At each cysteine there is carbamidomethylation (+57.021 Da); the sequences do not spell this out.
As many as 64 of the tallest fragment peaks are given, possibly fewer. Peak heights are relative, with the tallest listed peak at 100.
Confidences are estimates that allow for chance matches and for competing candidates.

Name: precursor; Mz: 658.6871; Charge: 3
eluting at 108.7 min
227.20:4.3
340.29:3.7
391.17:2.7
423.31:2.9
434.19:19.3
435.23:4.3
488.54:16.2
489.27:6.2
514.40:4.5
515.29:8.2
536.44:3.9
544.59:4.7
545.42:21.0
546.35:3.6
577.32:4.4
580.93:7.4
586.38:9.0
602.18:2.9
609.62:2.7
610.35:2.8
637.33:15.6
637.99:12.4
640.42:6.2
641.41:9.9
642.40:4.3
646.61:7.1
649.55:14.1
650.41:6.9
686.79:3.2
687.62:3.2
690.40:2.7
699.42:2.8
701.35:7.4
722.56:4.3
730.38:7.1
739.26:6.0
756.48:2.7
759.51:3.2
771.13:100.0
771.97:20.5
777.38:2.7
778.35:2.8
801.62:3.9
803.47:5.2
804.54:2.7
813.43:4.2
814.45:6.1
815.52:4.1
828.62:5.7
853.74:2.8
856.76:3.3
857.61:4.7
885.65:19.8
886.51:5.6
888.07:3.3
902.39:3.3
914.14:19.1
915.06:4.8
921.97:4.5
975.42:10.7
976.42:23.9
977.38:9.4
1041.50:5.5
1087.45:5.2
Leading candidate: FGGGDPAVLKEM(+15.99)VAAGLLGR
Confidence: secure, 99%
Modified residues: oxidation on M12; Formula: C87H144N24O26S; Calculated mass: 1973.0404 Da; Explained intensity: 46%; Bond coverage: 12 of 19; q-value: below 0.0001
Fragment assignments: 434.19 (b5+), 435.23 (b5+ iso1), 515.29 (y5+), 536.44 (b11++), 580.93 (y11++), 586.38 (y6+), 602.18 (b7+), 637.33 (y12++), 640.42 (y7-NH3+), 701.35 (b8+), 722.56 (y14++), 730.38 (b15++), 756.48 (y8+), 771.13 (y15++), 814.45 (b9+), 828.62 (y16++), 885.65 (y18++), 914.14 (y19++)

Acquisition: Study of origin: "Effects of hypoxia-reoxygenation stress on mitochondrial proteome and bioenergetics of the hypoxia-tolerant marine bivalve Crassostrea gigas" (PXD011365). Organism(s): Magallana gigas. Experimental condition: material: gill mitochondria; extract: phosphoprotein-enriched mitochondrial proteins. Enzyme: trypsin. The fragmentation method was CID. Fragments were measured at unit resolution, so match them within 0.5 m/z.